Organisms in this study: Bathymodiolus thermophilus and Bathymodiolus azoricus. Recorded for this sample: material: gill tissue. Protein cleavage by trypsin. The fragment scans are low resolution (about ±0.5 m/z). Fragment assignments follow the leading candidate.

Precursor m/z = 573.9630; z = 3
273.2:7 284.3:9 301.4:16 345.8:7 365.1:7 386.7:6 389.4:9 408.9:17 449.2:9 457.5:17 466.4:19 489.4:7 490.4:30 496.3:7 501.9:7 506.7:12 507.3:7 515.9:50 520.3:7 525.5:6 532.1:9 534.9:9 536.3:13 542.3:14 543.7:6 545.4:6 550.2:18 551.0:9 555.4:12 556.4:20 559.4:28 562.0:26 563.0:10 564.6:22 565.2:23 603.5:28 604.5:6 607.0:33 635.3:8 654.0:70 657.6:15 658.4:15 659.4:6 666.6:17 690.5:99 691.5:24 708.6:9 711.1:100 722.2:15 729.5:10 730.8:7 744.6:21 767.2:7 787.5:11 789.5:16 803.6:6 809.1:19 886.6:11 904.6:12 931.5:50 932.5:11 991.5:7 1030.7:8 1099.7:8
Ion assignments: y3+ = 389.4, y4+ = 490.4, y5+ = 603.5, y6+ = 690.5, y6++ = 345.8, y7+ = 789.5, y8+ = 904.6, y9+ = 991.5, y9++ = 496.3, y10++ = 532.1, b6+ = 658.4, b7+ = 729.5, b8++ = 408.9, b9+ = 931.5, b9++ = 466.4, b10+ = 1030.7, b10++ = 515.9, b11++ = 559.4, b13++ = 666.6, b15++ = 787.5, y8-H2O+ = 886.6, y14-H2O++ = 744.6, b12-H2O++ = 607.0, b13-H2O++ = 657.6, a3+ = 301.4, b9-H2O++ or b4+ = 457.5, y5+ 13C = 604.5, b6+ 13C = 659.4, y6+ 13C = 691.5, b9+ 13C = 932.5
Proposed peptide: ITNQSNASDVSITEIK
Match confidence: very strong
PTMs: none
Monoisotopic mass: 1718.8687 Da
Explained intensity: 54%
Backbone bonds with an ion: 9 of 15
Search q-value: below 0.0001
Residues the ladder does not order: I1-N6, E14-I15